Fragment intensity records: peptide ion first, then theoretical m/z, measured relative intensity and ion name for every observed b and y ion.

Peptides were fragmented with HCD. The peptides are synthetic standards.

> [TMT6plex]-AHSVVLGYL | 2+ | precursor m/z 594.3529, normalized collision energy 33
* 132.102 -> 6 y1
* 295.165 -> 30 y2
* 301.207 -> 4 b1
* 312.687 -> 100 b4(2+)
* 352.187 -> 6 y3
* 362.221 -> 94 b5(2+)
* 418.763 -> 20 b6(2+)
* 438.266 -> 11 b2
* 447.274 -> 65 b7(2+)
* 465.271 -> 4 y4
* 525.298 -> 23 b3
* 528.806 -> 2 b8(2+)
* 624.367 -> 54 b4
* 723.435 -> 51 b5
* 836.519 -> 17 b6
* 893.541 -> 32 b7
* 1056.604 -> 2 b8

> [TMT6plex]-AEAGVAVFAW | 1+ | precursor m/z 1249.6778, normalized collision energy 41
* 205.097 -> 2 y1
* 276.134 -> 2 y2
* 301.207 -> 23 b1
* 430.250 -> 48 b2
* 501.287 -> 35 b3
* 558.308 -> 100 b4
* 657.377 -> 60 b5
* 728.414 -> 46 b6
* 827.482 -> 6 b7

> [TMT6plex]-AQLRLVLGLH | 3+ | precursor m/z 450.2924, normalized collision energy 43
* 156.077 -> 100 y1
* 269.161 -> 3 y2
* 301.207 -> 10 b1
* 326.182 -> 3 y3
* 349.729 -> 28 b4(2+)
* 406.271 -> 10 b5(2+)
* 429.266 -> 27 b2
* 439.266 -> 3 y4
* 455.805 -> 14 b6(2+)
* 512.347 -> 9 b7(2+)
* 540.858 -> 20 b8(2+)
* 542.350 -> 11 b3
* 698.451 -> 2 b4
* 811.535 -> 2 b5
* 910.604 -> 2 b6
* 1023.688 -> 1 b7
* 1080.709 -> 5 b8

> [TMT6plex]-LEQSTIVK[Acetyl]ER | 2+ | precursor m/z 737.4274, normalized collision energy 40
* 175.119 -> 100 y1
* 304.162 -> 8 y2
* 343.254 -> 35 b1
* 472.297 -> 33 b2
* 474.267 -> 6 y3
* 573.336 -> 10 y4
* 600.355 -> 24 b3
* 686.420 -> 8 y5
* 687.387 -> 18 b4
* 787.467 -> 5 y6
* 788.435 -> 37 b5
* 901.519 -> 13 b6
* 1000.588 -> 5 b7
* 1002.558 -> 6 y8
* 1131.600 -> 6 y9

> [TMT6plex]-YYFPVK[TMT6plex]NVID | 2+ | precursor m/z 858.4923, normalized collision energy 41
* 393.234 -> 94 b1
* 556.297 -> 100 b2
* 628.876 -> 23 b6(2+)
* 685.897 -> 57 b7(2+)
* 703.365 -> 88 b3
* 735.431 -> 17 b8(2+)
* 791.974 -> 2 b9(2+)
* 800.418 -> 10 b4
* 817.498 -> 25 y5
* 899.486 -> 20 b5
* 1013.619 -> 39 y7
* 1160.688 -> 10 y8
* 1323.751 -> 8 y9

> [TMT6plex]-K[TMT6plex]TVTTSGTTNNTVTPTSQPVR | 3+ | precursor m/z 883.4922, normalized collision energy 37
* 175.119 -> 15 y1
* 294.218 -> 3 b1(2+)
* 344.742 -> 8 b2(2+)
* 371.240 -> 22 y3
* 392.719 -> 8 y7(2+)
* 394.276 -> 17 b3(2+)
* 443.243 -> 2 y8(2+)
* 444.800 -> 18 b4(2+)
* 495.323 -> 20 b5(2+)
* 499.299 -> 4 y4
* 538.839 -> 14 b6(2+)
* 567.350 -> 29 b7(2+)
* 586.331 -> 10 y5
* 587.428 -> 11 b1
* 617.874 -> 34 b8(2+)
* 668.398 -> 23 b9(2+)
* 687.378 -> 9 y6
* 688.476 -> 6 b2
* 725.419 -> 41 b10(2+)
* 782.441 -> 35 b11(2+)
* 784.431 -> 100 y7
* 787.544 -> 11 b3
* 832.965 -> 14 b12(2+)
* 882.499 -> 4 b13(2+)
* 885.479 -> 68 y8
* 888.592 -> 9 b4
* 933.023 -> 2 b14(2+)
* 984.547 -> 41 y9
* 989.640 -> 7 b5
* 1076.672 -> 6 b6
* 1085.595 -> 23 y10
* 1133.693 -> 8 b7
* 1199.638 -> 13 y11
* 1234.741 -> 7 b8
* 1237.679 -> 2 b20(2+)
* 1313.681 -> 9 y12
* 1335.788 -> 3 b9
* 1414.729 -> 5 y13
* 1449.831 -> 3 b10
* 1515.776 -> 2 y14
* 1572.798 -> 2 y15

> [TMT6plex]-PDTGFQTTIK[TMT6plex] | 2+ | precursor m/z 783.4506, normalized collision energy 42
* 327.223 -> 2 b1
* 376.276 -> 83 y1
* 442.250 -> 100 b2
* 489.360 -> 22 y2
* 543.298 -> 15 b3
* 590.407 -> 16 y3
* 600.319 -> 23 b4
* 691.455 -> 15 y4
* 747.387 -> 17 b5
* 819.514 -> 5 y5
* 875.446 -> 17 b6
* 966.582 -> 3 y6
* 976.494 -> 7 b7
* 1023.604 -> 4 y7
* 1077.541 -> 6 b8
* 1124.651 -> 5 y8
* 1190.625 -> 2 b9
* 1239.678 -> 1 y9

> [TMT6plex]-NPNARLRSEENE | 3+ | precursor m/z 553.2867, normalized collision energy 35
* 148.060 -> 42 y1
* 262.103 -> 21 y2
* 344.213 -> 100 b1
* 391.727 -> 31 b5(2+)
* 448.269 -> 7 b6(2+)
* 526.320 -> 13 b7(2+)
* 552.276 -> 16 y9(2+)
* 555.309 -> 33 b3
* 569.836 -> 6 b8(2+)
* 626.346 -> 84 b4
* 657.823 -> 48 y11(2+)
* 698.878 -> 30 b10(2+)
* 763.322 -> 7 y6
* 876.406 -> 19 y7

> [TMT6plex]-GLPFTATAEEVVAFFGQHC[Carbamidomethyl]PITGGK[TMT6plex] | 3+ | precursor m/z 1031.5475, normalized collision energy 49
* 287.192 -> 97 b1
* 376.276 -> 25 y1
* 400.276 -> 100 b2
* 433.297 -> 14 y2
* 490.319 -> 30 y3
* 497.328 -> 9 b3
* 591.366 -> 31 y4
* 644.397 -> 63 b4
* 704.450 -> 8 y5
* 745.445 -> 40 b5
* 801.503 -> 31 y6
* 816.482 -> 34 b6
* 917.529 -> 26 b7
* 961.534 -> 7 y7
* 988.567 -> 14 b8
* 1117.609 -> 15 b9
* 1246.652 -> 18 b10